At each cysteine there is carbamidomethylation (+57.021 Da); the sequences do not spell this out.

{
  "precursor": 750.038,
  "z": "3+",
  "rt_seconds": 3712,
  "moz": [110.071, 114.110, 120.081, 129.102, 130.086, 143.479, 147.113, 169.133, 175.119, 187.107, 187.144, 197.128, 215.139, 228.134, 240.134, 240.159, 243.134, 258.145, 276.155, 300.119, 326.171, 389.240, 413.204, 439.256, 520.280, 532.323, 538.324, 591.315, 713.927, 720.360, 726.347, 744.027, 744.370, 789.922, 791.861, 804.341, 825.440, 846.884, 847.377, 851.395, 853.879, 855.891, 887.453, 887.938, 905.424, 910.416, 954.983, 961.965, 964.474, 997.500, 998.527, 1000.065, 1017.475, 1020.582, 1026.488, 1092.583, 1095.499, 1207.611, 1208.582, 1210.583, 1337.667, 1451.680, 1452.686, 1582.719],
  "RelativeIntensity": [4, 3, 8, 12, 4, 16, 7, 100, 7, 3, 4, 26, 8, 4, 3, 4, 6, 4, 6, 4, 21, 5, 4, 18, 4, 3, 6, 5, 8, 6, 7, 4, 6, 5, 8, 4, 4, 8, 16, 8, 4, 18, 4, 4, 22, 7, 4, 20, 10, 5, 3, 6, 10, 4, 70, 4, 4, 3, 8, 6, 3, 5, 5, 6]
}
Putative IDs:
1) (+26)-AVELVQMDEDKLMEAMIEK [moderate]
Precursor neutral mass: 2247.092 Da
Peak annotations:
* 147.113 = y1
* 276.155 = y2
* 389.240 = y3
* 520.280 = y4
* 591.315 = y5
* 720.360 = y6
* 851.395 = y7
* 1092.583 = y9
* 1207.611 = y10
* 1451.680 = y12
* 726.347 = y12++
* 1582.719 = y13
* 791.861 = y13++
* 855.891 = y14++
* 905.424 = y15++
* 961.965 = y16++
* 1026.488 = y17++
* 197.128 = b2
* 326.171 = b3
* 439.256 = b4
* 538.324 = b5
* 129.102 = y1-H2O
* 130.086 = y1-NH3
* 258.145 = y2-H2O
* 846.884 = y14-H2O++
* 847.377 = y14-NH3++
* 1017.475 = y17-H2O++
* 169.133 = a2
* 744.027 = parent-H2O+++
* 215.139 = internal EL-CO
* 228.134 = internal VQ
* 243.134 = internal EL
* 1452.686 = y12 13C

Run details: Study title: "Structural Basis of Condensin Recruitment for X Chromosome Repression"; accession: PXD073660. The origin of the sample is Caenorhabditis elegans. Sample conditions: treatment: BS3 cross-linking; dose: 0.5 mM BS3; extract: in-gel trypsin digest of cross-linked bands. Digestion was done with trypsin. The mass spectrometer used for acquisition was Orbitrap Ascend.